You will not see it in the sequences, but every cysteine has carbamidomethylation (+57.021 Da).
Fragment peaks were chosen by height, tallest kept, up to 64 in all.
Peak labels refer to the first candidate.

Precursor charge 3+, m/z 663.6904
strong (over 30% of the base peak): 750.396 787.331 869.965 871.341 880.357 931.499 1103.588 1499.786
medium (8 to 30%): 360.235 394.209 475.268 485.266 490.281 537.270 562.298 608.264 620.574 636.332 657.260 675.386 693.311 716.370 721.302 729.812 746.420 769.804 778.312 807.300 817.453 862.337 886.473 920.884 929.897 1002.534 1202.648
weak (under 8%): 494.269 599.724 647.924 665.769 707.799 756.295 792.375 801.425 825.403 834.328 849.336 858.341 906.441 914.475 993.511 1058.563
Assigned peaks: 869.97 = y18²⁺ | 1103.59 = y11 | 750.40 = y15²⁺ | 1499.79 = y15 | 931.50 = y9 | 746.42 = y7 | 562.30 = y5 | 1202.65 = y12 | 675.39 = y6 | 360.24 = y3 | 1002.53 = y10 | 886.47 = b9 | 490.28 = b5 | 394.21 = b8²⁺ | 485.27 = b10-H2O²⁺ | 716.37 = b7 | 817.45 = y8 | 475.27 = y4 | 537.27 = PAAPEA internal | 1058.56 = b11 | 494.27 = b10²⁺ | 914.48 = y9-NH3
Top hit: HIPAAPEAVTANAALSN(+0.98)GKR
How sure: 99%
Modified residues: deamidation on N17
Precursor mass error: +2.7 ppm
Share of listed intensity explained: 51%
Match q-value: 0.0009
Neutral mass: 1988.049 Da
Stretches of unproven order: H1-I2, P3-A5, P6-E7, G18-R20

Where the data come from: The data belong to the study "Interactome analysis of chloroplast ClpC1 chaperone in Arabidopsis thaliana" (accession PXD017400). Source species: Arabidopsis thaliana. The enzyme used for digestion was trypsin. The mass spectrometer was Q Exactive.